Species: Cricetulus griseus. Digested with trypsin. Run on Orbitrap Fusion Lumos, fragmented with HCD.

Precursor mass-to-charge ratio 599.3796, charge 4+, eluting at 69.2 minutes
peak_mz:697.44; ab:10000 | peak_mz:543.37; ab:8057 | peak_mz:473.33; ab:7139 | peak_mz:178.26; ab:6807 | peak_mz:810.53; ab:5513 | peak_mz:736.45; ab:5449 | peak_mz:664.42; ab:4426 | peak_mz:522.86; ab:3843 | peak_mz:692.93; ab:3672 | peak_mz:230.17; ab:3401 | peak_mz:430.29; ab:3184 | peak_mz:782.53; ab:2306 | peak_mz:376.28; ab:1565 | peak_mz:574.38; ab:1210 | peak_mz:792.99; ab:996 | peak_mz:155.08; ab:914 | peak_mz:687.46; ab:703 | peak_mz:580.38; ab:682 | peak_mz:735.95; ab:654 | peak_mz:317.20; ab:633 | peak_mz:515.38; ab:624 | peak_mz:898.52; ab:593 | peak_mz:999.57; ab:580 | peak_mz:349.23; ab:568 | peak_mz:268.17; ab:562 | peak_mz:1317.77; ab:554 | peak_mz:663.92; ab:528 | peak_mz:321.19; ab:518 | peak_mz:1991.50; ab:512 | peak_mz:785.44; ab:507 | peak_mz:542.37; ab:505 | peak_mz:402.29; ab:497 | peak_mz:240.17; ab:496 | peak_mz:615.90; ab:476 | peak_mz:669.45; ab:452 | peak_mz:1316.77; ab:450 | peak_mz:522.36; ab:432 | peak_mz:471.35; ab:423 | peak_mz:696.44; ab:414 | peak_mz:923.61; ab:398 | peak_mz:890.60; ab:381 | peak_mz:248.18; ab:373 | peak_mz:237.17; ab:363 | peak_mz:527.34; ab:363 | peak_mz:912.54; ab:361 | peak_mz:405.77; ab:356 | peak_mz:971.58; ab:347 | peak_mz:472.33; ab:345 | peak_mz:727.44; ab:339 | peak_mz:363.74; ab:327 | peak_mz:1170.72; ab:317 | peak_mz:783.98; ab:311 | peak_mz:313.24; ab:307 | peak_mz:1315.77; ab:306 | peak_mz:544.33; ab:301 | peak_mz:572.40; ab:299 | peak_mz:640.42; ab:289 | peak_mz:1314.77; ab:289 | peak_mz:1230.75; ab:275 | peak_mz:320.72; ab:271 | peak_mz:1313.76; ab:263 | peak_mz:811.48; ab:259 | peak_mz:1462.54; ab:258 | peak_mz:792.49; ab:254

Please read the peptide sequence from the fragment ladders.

Precursor (4+) at m/z 599.3796: neutral mass 2393.489 Da.

With water plus a proton (19.018) as the starting point, the y ladder from the C-terminus reads:
y1 376.28: +357.26 = K(+229.16)
y2 473.33: +97.05 = P
y3 574.38: +101.05 = T
y4 687.46: +113.08 = L/I
From the final y ion to the full peptide (MH+): 1707.04 = unidentified residues

The b ions, taken from the N-terminus, build up from a proton (1.007):
b1 317.20: +316.19 = S with the terminal +229.16
b2 430.29: +113.09 = L/I
b3 543.37: +113.08 = L/I
b4 640.42: +97.05 = P
b5 697.44: +57.02 = G
b6 810.53: +113.09 = L/I
b7 923.61: +113.08 = L/I

Joining the ladders at b 923.61 and y 687.46: 784.43 = unidentified residues

Partial sequence: [TMT6plex]-SLLPGLL[784.43 Da]LTPK[TMT6plex]. Mass does not tell L from I, so L stands for either.

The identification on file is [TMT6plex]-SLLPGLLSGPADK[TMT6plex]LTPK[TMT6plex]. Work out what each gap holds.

784.43: SGPADK[TMT6plex], 784.428 by calculation
The whole peptide comes to 2393.487 Da, against 2393.489 measured.

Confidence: 0.99
Peak annotations:
155.08: internal-PG
230.17: intact tag
237.17: y2^2
268.17: internal-LPG
317.20: b1
376.28: y1
402.29: a2
430.29: b2
471.35: internal-K[TMT6plex]L
473.33: y2
515.38: a3
522.86: y5^2
543.37: b3
544.33: internal-ADK[TMT6plex]
572.40: internal-K[TMT6plex]LT
574.38: y3
580.38: y6^2
615.90: y7^2
640.42: b4
664.42: y8^2
669.45: y4-H2O
687.46: y4
692.93: y9^2
697.44: b5
727.44: y10-H2O^2
736.45: y10^2
782.53: a6
783.98: y11-H2O^2
792.99: y11^2
810.53: b6
923.61: b7